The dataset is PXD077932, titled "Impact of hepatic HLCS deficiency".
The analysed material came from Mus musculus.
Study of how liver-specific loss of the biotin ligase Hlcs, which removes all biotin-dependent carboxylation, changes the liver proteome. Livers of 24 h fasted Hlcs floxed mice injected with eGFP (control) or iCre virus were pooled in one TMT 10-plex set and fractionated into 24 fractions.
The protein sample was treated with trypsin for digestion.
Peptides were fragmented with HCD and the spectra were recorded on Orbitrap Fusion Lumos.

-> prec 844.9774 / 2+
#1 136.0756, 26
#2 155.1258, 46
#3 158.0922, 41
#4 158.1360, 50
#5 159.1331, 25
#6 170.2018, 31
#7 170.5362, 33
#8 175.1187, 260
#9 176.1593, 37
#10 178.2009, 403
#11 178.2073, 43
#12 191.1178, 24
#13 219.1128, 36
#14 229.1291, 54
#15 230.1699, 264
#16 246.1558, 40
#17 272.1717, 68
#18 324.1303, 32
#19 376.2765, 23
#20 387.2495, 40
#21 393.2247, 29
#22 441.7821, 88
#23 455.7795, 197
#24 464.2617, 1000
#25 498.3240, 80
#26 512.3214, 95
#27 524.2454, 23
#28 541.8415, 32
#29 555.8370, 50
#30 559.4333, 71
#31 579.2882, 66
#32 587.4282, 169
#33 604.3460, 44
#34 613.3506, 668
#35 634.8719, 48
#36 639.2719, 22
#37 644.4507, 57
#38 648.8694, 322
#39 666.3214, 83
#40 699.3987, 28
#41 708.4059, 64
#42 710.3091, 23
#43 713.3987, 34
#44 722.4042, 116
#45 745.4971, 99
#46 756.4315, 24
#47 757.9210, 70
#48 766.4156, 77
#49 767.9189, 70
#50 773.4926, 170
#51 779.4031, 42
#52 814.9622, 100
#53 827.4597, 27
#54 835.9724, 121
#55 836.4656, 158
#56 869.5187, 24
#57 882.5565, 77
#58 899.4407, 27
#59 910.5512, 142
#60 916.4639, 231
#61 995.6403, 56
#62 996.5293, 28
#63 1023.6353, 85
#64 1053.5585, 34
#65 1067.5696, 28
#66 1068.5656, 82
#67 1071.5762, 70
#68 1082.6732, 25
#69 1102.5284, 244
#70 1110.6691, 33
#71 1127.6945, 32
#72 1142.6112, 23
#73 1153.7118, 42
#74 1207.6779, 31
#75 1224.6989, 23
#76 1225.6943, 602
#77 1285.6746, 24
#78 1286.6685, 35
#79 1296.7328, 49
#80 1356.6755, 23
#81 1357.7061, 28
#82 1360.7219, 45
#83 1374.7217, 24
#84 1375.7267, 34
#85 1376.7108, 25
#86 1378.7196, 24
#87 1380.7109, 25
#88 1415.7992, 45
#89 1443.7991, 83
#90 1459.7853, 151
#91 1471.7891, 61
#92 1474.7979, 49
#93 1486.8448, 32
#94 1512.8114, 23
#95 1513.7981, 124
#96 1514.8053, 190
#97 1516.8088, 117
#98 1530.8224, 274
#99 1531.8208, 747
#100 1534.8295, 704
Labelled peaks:
* 158.0922 = y1-NH3
* 175.1187 = y1
* 191.1178 = int AF-CO
* 219.1128 = int AF
* 229.1291 = y2-NH3
* 230.1699 = cleaved tag
* 246.1558 = y2
* 324.1303 = int GEH
* 393.2247 = y3
* 464.2617 = y4
* 512.3214 = b5^2
* 555.8370 = b6^2
* 559.4333 = a1
* 579.2882 = y5
* 587.4282 = b1
* 604.3460 = b7-H2O^2
* 613.3506 = b7^2
* 644.4507 = b2
* 648.8694 = b8^2
* 666.3214 = y6
* 713.3987 = b9-H2O^2
* 722.4042 = b9^2
* 745.4971 = a3
* 757.9210 = b10^2
* 773.4926 = b3
* 779.4031 = y7
* 835.9724 = precursor-H2O^2
* 836.4656 = precursor-NH3^2
* 882.5565 = a4
* 899.4407 = y8-NH3
* 910.5512 = b4
* 916.4639 = y8
* 995.6403 = a5
* 1023.6353 = b5
* 1082.6732 = a6
* 1102.5284 = y10
* 1110.6691 = b6
* 1207.6779 = b7-H2O
* 1225.6943 = b7
* 1296.7328 = b8
* 1415.7992 = a9
* 1443.7991 = b9
Candidate sequences:
  [TMT6plex]-K[TMT6plex]GEHLSDAFAR - 0.99
Molecular formula: C69[13C]8H123N19[15N]2O21; Monoisotopic mass: 1687.9411 Da; Explained intensity: 55%; Cleavages seen: 10 of 10; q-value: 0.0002; Protein: Glutathione S-transferase theta-1 (Gstt1, Q64471); Taxon: Mus musculus; Observed mass: 1687.940 Da; Residues the ladder does not order: none